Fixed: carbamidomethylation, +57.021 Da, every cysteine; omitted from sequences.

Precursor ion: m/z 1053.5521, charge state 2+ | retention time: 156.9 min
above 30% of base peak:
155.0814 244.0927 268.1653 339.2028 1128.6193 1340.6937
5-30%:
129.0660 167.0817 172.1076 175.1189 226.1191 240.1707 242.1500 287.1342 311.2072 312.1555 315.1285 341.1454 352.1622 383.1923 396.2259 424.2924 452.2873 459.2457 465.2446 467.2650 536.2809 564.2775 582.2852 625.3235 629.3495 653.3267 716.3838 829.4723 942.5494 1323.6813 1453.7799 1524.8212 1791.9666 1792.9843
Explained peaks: 175.1189: y(1), 459.2457: y(3), 629.3495: y(5), 716.3838: y(6), 829.4723: y(7), 942.5494: y(8), 1128.6193: y(10), 1340.6937: y(12), 1453.7799: y(13), 1524.8212: y(14), 1791.9666: y(17), 129.0660: b(2), 244.0927: b(3), 315.1285: b(4), 582.2852: b(7), 653.3267: b(8), 1323.6813: y(12)-NH3, 564.2775: b(7)-H2O, 287.1342: a(4), 155.0814: int. PG, 226.1191: int. APG, 242.1500: int. GIA, 268.1653: int. PGI, 339.2028: int. APGI, 341.1454: int. DAPG, 383.1923: int. LPDG, 452.2873: int. PGIAL, 625.3235: int. PDGEIL, 1792.9843: y(17) iso1
Best hit: GADAPGIALPDGEILSGIFHR
Posterior probability: 0.99
Modified residues: none | Formula: C94H148N26O29 | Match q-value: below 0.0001 | Protein: Formate dehydrogenase-O, major subunit (fdoG, B4F0S4) | Precursor neutral mass: 2105.090 Da

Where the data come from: The study's record names Candida albicans and Proteus mirabilis HI4320. Experimental condition: strain: HI4320; medium: KBM cell culture medium; treatment: none (unconditioned medium); time: 5 h. The protease used was trypsin. The experiment used Q Exactive HF as its mass spectrometer.